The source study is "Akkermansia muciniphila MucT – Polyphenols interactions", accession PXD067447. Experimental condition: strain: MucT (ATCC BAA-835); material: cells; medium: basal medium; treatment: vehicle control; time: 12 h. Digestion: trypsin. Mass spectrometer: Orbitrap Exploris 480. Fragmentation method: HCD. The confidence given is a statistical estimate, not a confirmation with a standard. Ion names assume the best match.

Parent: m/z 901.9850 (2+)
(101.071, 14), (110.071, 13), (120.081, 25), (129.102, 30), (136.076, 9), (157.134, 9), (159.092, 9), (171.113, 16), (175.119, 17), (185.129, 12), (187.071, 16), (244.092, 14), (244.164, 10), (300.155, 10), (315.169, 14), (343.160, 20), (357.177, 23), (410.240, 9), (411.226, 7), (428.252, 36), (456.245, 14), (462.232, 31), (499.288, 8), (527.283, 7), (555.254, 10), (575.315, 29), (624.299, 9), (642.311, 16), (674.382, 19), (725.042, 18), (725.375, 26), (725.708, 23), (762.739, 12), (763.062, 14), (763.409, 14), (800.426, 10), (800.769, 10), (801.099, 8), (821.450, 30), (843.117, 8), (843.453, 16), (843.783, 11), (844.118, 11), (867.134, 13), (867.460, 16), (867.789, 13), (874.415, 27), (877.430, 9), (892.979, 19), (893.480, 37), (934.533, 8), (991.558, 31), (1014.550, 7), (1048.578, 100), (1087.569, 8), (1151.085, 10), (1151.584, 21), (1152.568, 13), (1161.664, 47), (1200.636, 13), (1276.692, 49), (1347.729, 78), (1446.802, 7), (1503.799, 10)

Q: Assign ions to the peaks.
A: y(1) +R (175.12); y(4) +GTE (462.23); y(5) +L (575.32); y(6) +V (674.38); y(7) +F (821.45); y(8) +L (934.53); y(9) +G (991.56); y(10) +G (1048.58); y(11) +L (1161.66); y(12) +D (1276.69); y(13) +A (1347.73); y(14) +V (1446.80); b(2) +LG (171.11); b(3) +E (300.16); b(4) +G (357.18); b(5) +V (456.25); b(6) +A (527.28); b(7) +D (642.31); b(7)-H2O (624.30); a(5) (428.25); a(6) (499.29); precursor-H2O²⁺ (892.98); precursor-NH3²⁺ (893.48); internal GE (187.07); internal GEG (244.09); internal GEGV (343.16); Imm-F (120.08)

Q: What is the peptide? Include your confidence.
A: LGEGVADLGGLFVLGTER, probability 0.99

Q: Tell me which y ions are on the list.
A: y1, y4, y5, y6, y7, y8, y9, y10, y11, y12, y13 and y14.

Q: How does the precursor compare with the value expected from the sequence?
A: From the calculated m/z, 901.9860, an error of -1.1 ppm follows.

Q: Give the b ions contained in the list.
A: b2, b3, b4, b5, b6 and b7.

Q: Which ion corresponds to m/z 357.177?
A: m/z 357.177 is labelled b(4), which refers to the first 4 residues (LGEG), charge 1+.